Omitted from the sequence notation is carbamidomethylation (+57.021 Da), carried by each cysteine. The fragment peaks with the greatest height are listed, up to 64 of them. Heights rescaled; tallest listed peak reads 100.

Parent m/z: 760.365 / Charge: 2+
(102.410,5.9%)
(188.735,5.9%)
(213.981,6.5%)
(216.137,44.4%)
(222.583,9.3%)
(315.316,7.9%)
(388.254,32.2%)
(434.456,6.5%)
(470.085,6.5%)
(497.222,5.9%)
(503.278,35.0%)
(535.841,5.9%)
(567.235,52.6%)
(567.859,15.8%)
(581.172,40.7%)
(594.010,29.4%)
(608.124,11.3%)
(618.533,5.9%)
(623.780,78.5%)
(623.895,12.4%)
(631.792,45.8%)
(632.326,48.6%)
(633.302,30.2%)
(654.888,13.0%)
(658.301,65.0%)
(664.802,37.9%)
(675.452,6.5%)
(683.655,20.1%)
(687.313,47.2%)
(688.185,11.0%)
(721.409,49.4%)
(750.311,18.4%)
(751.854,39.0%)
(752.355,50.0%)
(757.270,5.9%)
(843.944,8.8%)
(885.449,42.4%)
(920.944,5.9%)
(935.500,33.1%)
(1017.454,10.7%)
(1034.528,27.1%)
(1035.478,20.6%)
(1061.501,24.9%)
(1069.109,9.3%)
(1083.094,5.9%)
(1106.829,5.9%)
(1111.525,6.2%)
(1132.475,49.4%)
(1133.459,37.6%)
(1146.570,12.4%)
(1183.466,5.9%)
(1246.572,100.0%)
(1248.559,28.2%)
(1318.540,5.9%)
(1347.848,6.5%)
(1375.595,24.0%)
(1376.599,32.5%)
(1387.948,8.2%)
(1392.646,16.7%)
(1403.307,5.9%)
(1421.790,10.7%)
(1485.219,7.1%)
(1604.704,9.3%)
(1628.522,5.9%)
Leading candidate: IY(+79.97)IDRFEDLQK (confidence 98%)
PTMs: phosphorylation on Y2
Chemical formula: C66H103N16O23P
Calculated mass: 1518.7120 Da
Source protein: ARL14 effector protein (ARL14EP, Q8N8R7)
Organism: Homo sapiens
Observed mass: 1518.715 Da
Residues the ladder does not order: I1-D4, R5-F6, L9-Q10
Fragment annotation:
(102.410,5.9%) ?
(188.735,5.9%) ?
(213.981,6.5%) ?
(216.137,44.4%) ?
(222.583,9.3%) ?
(315.316,7.9%) ?
(388.254,32.2%) y3
(434.456,6.5%) ?
(470.085,6.5%) ?
(497.222,5.9%) ?
(503.278,35.0%) y4
(535.841,5.9%) ?
(567.235,52.6%) ?
(567.859,15.8%) ?
(581.172,40.7%) ?
(594.010,29.4%) ?
(608.124,11.3%) ?
(618.533,5.9%) ?
(623.780,78.5%) ?
(623.895,12.4%) ?
(631.792,45.8%) ?
(632.326,48.6%) y5
(633.302,30.2%) ?
(654.888,13.0%) ?
(658.301,65.0%) ?
(664.802,37.9%) ?
(675.452,6.5%) ?
(683.655,20.1%) ?
(687.313,47.2%) b10++
(688.185,11.0%) ?
(721.409,49.4%) ?
(750.311,18.4%) ?
(751.854,39.0%) prec-NH3++
(752.355,50.0%) prec-NH3++ isotope
(757.270,5.9%) ?
(843.944,8.8%) ?
(885.449,42.4%) ?
(920.944,5.9%) ?
(935.500,33.1%) y7
(1017.454,10.7%) b7
(1034.528,27.1%) ?
(1035.478,20.6%) ?
(1061.501,24.9%) ?
(1069.109,9.3%) ?
(1083.094,5.9%) ?
(1106.829,5.9%) ?
(1111.525,6.2%) ?
(1132.475,49.4%) b8
(1133.459,37.6%) ?
(1146.570,12.4%) y9-NH3
(1183.466,5.9%) ?
(1246.572,100.0%) ?
(1248.559,28.2%) ?
(1318.540,5.9%) ?
(1347.848,6.5%) ?
(1375.595,24.0%) ?
(1376.599,32.5%) ?
(1387.948,8.2%) ?
(1392.646,16.7%) ?
(1403.307,5.9%) ?
(1421.790,10.7%) ?
(1485.219,7.1%) ?
(1604.704,9.3%) ?
(1628.522,5.9%) ?

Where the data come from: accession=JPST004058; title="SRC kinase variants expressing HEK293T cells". The material is from Homo sapiens. The sample: strain: HEK293T; material: cell lysate; extract: TiO2 phosphopeptide enrichment. Proteins were digested with trypsin.